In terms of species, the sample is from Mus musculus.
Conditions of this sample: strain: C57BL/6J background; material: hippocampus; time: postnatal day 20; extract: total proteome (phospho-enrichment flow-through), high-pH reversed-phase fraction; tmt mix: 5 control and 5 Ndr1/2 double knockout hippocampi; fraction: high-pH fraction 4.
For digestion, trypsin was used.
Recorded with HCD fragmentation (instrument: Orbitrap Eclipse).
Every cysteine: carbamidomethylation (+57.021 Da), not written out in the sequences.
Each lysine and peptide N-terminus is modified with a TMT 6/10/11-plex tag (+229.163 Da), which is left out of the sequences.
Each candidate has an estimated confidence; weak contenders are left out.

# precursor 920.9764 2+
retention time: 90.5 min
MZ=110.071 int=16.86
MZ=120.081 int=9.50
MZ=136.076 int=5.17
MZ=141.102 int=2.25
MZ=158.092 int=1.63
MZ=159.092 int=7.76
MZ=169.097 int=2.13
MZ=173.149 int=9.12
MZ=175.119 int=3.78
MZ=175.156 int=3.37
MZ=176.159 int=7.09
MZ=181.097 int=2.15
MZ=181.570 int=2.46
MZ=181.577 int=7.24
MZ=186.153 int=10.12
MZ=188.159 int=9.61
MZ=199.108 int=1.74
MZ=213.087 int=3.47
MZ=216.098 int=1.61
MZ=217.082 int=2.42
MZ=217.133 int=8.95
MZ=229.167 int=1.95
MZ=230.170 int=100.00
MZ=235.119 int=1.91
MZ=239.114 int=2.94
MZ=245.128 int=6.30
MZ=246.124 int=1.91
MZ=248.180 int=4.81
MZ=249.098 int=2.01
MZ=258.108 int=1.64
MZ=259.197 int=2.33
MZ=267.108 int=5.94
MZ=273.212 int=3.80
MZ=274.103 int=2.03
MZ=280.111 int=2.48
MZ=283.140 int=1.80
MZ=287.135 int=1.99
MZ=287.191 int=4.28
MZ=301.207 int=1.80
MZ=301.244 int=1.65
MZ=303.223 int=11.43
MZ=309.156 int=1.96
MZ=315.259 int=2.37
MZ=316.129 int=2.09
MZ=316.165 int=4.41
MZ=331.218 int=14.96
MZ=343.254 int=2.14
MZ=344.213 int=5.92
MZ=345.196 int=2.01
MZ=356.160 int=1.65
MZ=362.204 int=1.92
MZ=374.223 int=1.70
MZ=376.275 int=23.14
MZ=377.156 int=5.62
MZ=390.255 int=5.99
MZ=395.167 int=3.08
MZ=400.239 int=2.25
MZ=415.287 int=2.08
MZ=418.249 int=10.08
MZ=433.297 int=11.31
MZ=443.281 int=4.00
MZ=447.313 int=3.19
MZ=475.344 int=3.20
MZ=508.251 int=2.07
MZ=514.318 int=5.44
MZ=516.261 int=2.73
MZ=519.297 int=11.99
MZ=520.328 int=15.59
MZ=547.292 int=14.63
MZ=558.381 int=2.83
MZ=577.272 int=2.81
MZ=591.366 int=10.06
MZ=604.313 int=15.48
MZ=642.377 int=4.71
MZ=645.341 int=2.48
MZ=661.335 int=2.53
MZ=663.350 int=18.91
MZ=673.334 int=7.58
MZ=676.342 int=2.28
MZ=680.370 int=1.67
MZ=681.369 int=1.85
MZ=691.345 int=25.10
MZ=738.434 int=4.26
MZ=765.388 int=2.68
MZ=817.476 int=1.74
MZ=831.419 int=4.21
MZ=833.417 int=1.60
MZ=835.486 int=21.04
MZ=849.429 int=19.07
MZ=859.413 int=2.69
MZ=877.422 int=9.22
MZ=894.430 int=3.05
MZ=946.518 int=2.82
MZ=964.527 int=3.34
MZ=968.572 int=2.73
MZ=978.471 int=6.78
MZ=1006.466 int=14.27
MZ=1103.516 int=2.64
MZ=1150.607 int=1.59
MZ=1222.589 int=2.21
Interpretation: TSEGSWEPFASGK
ID confidence: 99%
Competing matches: none in contention
Modified residues: only the fixed ones
Molecular formula: C77[13C]8H127N17[15N]2O26
Intensity explained: 64%
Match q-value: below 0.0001
Organism: Mus musculus
Precursor neutral mass: 1839.938 Da
Residues whose order the peaks leave open: none
Matched peaks: 376.275 (y1+); 433.297 (y2+); 520.328 (y3+); 591.366 (y4+); 738.434 (y5+); 835.486 (y6+); 964.527 (y7+); 1150.607 (y8+); 331.218 (b1+); 418.249 (b2+); 547.292 (b3+); 604.313 (b4+); 691.345 (b5+); 877.422 (b6+); 1006.466 (b7+); 1103.516 (b8+); 415.287 (y2-H2O+); 817.476 (y6-H2O+); 946.518 (y7-H2O+); 400.239 (b2-H2O+); 673.334 (b5-H2O+); 859.413 (b6-H2O+); 303.223 (a1+); 390.255 (a2+); 519.297 (a3+); 663.350 (a5+); 849.429 (a6+); 978.471 (a7+); 216.098 (int. ASG); 274.103 (int. SEG); 316.165 (int. PFA); 120.081 (Imm-F); 159.092 (Imm-W); 230.170 (tag ion)